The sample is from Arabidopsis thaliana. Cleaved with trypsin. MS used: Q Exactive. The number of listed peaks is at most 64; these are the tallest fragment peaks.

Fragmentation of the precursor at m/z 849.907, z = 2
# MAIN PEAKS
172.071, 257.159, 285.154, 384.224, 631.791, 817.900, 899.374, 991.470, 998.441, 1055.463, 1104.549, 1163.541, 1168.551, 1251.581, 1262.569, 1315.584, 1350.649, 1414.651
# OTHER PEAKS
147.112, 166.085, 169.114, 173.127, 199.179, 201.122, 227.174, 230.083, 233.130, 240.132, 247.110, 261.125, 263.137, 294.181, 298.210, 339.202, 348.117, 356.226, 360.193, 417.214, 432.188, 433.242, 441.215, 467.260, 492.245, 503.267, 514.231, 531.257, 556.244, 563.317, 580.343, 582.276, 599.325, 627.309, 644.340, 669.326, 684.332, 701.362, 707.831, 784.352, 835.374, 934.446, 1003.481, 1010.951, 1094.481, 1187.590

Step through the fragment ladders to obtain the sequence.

The precursor at m/z 849.907 with charge 2+ has a neutral mass of 1697.799 Da.

y series, reading in from the C-terminus, initial value water plus a proton (19.018):
y1 147.112: +128.094 = K
y2 294.181: +147.069 = F
y3 441.215: +147.034 = M(+15.99)
y4 556.244: +115.029 = D
y5 669.326: +113.082 = L/I
y6 784.352: +115.026 = D
y7 899.374: +115.022 = D
y8 998.441: +99.067 = V
y9 1055.463: +57.022 = G
y10 1168.551: +113.088 = L/I
y11 1315.584: +147.033 = M(+15.99)
y12 1414.651: +99.067 = V
Spacing between the final y ion and MH+: 284.16 = perhaps Q + R (order unknown)

From a start of one proton (1.007), the b ions read from the N-terminal end:
b2 172.071: +171.064 = perhaps G + N (order unknown)
b3 285.154: +113.083 = L/I
b4 384.224: +99.070 = V
b5 531.257: +147.033 = M(+15.99)
b6 644.340: +113.083 = L/I
b7 701.362: +57.022 = G

That gives <171.064>LVM[Oxidation]LGVDDLDM[Oxidation]FK; these steps do not settle the rest. Leu and Ile weigh the same, so both are written L.

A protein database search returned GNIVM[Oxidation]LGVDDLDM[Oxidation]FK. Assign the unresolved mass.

Gap 171.064 -> GN (171.064)
Total: 1697.800 Da calculated, 1697.799 Da from the precursor.

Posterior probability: 99%
Identified fragments:
ion	m/z
y1	147.112
b2	172.071
int. M[Oxidation]L-CO	233.130
int. VM[Oxidation]	247.110
a3	257.159
int. M[Oxidation]L	261.125
b3	285.154
y2	294.181
a4	356.226
int. IVM[Oxidation]	360.193
b4	384.224
int. VM[Oxidation]LG	417.214
y3	441.215
b5-CH4SO	467.260
y4-CH4SO	492.245
b5-NH3	514.231
b5	531.257
y4	556.244
b6-CH4SO	580.343
b6-NH3	627.309
b6	644.340
y5	669.326
b7-NH3	684.332
b7	701.362
y12++	707.831
y6	784.352
parent-CH4SO++	817.900
y7-CH4SO	835.374
y7	899.374
y8-CH4SO	934.446
y9-CH4SO	991.470
y8	998.441
y9	1055.463
y10-CH4SO	1104.549
y10	1168.551
y11-CH4SO	1251.581
y11	1315.584
y12-CH4SO	1350.649
y12	1414.651